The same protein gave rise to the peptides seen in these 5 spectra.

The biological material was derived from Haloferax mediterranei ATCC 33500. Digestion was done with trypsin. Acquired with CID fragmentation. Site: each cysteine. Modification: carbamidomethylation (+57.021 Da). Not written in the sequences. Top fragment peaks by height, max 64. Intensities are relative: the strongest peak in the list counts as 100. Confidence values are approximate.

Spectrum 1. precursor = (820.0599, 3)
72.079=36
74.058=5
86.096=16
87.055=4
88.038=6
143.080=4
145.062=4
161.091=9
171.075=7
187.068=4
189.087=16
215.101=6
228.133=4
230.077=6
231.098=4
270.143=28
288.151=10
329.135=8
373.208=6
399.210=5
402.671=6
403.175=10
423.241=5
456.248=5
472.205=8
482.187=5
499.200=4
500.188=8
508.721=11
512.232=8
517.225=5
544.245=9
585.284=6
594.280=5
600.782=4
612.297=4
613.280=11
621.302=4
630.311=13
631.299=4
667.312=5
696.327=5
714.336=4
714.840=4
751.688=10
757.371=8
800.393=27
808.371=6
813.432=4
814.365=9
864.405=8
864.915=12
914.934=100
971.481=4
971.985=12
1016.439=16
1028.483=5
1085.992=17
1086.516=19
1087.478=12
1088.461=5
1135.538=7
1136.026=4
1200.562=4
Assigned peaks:
423.241: y3
667.312: y5
1016.439: y8
508.721: y8++
1087.478: y9
544.245: y9++
1200.562: y10
600.782: y10++
714.840: y12++
864.405: y15++
914.934: y16++
971.481: y17++
1028.483: y18++
1135.538: y20++
757.371: y20+++
189.087: b2
288.151: b3
403.175: b4
517.225: b5
630.311: b6
171.075: b2-H2O
270.143: b3-H2O
612.297: b6-H2O
613.280: b6-NH3
714.336: b7-NH3
161.091: a2
215.101: VD internal
228.133: NI internal
230.077: DN internal
231.098: TE internal
72.079: imm. V
86.096: imm. L/I
87.055: imm. N
88.038: imm. D
864.915: y15++ iso1
Hits:
1. TSVDNITEGLVELAPDHEDTFR	confident

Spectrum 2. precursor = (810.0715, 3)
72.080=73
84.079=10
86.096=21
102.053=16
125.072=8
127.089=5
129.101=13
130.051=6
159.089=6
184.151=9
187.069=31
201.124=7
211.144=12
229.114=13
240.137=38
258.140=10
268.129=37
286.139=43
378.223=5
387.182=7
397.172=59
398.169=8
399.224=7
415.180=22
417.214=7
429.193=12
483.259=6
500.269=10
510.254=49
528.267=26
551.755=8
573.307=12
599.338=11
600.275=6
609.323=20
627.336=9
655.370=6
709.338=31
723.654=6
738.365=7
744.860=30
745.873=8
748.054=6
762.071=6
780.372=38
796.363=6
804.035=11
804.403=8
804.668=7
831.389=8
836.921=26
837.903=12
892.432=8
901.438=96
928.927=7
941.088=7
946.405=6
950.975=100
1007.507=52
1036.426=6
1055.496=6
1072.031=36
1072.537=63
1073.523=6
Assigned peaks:
417.214: y4
573.307: y6
831.389: y8
946.405: y9
551.755: y10++
709.338: y13++
744.860: y14++
780.372: y15++
836.921: y16++
901.438: y17++
950.975: y18++
1007.507: y19++
1072.031: y20++
187.069: b2
286.139: b3
415.180: b4
528.267: b5
627.336: b6
600.275: y11-H2O++
892.432: y17-H2O++
268.129: b3-H2O
397.172: b4-H2O
510.254: b5-H2O
609.323: b6-H2O
738.365: b7-H2O
258.140: a3
500.269: a5
599.338: a6
804.403: p-NH3+++
201.124: SL internal
399.224: GVEL internal
72.080: imm. V
86.096: imm. L/I
1072.537: y20++ iso1
Hits:
1. EGVELVELAASLDRDEEGVGQGR	confident

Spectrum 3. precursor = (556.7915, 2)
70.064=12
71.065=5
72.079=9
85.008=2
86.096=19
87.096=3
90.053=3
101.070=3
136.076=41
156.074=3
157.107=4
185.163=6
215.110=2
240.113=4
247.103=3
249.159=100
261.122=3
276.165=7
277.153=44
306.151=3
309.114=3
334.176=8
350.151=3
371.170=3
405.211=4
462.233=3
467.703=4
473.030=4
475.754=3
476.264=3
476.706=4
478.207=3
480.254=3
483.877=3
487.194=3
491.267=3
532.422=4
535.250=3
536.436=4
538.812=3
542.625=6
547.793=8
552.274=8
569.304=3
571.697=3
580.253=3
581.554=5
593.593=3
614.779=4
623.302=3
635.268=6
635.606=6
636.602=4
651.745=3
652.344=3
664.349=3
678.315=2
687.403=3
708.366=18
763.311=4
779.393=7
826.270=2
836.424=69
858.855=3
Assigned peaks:
276.165: y2
552.274: y4
779.393: y7
836.424: y8
277.153: b2
334.176: b3
405.211: b4
462.233: b5
708.366: b7
157.107: y1-H2O
535.250: y4-NH3
249.159: a2
72.079: imm. V
86.096: imm. L/I
136.076: imm. Y
Hits:
1. YIGAGVFETR	confident

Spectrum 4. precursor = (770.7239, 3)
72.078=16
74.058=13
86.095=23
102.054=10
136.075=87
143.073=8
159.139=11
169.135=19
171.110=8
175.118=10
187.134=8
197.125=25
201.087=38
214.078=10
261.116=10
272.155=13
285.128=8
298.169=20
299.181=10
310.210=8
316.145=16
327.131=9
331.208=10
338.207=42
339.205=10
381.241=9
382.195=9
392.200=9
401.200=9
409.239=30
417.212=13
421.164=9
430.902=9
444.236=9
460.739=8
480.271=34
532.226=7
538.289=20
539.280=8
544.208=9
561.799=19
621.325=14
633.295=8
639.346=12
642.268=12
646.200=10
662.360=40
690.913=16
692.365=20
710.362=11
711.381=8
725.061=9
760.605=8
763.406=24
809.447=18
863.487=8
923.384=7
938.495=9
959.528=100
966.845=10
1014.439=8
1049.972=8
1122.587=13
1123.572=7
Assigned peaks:
175.118: y1
331.208: y3
662.360: y6
763.406: y7
959.528: y9
480.271: y9++
1122.587: y10
561.799: y10++
338.207: b3
409.239: b4
538.289: b5
639.346: b6
710.362: b7
809.447: b8
938.495: b9
621.325: b6-H2O
692.365: b7-H2O
197.125: a2
310.210: a3
171.110: AV internal
201.087: AE internal
327.131: YY internal
401.200: ETAV internal
86.095: imm. L/I
102.054: imm. E
136.075: imm. Y
Hits:
1. [-17.0265]-QLIAETAVESYYPVTPYAGVR	confident

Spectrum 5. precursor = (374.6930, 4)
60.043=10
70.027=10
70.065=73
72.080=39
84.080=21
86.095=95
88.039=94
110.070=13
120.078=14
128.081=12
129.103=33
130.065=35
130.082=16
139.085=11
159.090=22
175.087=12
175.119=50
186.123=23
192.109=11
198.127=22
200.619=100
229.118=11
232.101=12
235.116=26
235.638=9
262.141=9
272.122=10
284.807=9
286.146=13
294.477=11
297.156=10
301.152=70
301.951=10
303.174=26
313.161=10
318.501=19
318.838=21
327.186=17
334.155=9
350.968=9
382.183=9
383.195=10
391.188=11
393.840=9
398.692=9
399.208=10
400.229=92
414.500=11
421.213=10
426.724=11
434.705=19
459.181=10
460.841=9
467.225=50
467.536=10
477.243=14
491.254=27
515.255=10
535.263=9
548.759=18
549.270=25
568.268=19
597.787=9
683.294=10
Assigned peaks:
175.119: y1
303.174: y2
400.229: y3
200.619: y3++
515.255: y4
399.208: y9+++
186.123: b2
301.152: b3
535.263: b5
434.705: b7++
491.254: b8++
548.759: b9++
286.146: y2-NH3
192.109: y3-NH3++
229.118: LD internal
334.155: FW internal
568.268: PHFW internal
70.065: imm. P
84.080: imm. K-NH3
86.095: imm. L/I
88.039: imm. D
110.070: imm. H
120.078: imm. F
159.090: imm. W
Hits:
1. GKDPHFWLDPQR	confident

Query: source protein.
Adhesin (znuA, I3R775).

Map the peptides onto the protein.
EGVELVELAASLDRDEEGVGQGR (138-160), GKDPHFWLDPQR (161-172), TSVDNITEGLVELAPDHEDTFR (175-196), YIGAGVFETR (277-286), QLIAETAVESYYPVTPYAGVR (291-311).

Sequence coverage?
Sequence coverage is 25% (88 of 358 residues).